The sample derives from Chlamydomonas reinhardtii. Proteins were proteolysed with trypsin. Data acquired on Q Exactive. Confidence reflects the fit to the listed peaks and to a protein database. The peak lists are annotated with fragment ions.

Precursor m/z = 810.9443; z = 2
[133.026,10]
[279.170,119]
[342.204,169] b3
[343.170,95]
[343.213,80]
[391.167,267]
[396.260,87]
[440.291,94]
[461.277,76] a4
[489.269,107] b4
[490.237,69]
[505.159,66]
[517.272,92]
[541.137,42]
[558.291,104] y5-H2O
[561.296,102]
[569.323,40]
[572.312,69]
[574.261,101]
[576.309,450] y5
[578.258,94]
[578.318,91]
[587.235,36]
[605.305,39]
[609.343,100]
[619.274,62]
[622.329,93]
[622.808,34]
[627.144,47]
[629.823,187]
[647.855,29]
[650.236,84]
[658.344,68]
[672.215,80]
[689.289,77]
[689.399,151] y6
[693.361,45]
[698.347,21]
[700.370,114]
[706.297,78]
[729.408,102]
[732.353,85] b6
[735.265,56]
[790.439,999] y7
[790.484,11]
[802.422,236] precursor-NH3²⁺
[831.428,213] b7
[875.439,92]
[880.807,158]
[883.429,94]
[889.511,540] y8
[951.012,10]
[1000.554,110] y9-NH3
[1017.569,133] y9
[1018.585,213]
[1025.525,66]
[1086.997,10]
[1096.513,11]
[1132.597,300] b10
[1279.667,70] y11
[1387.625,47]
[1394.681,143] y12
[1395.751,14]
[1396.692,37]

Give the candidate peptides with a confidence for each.
LIDFDQVTLSSLNR - probable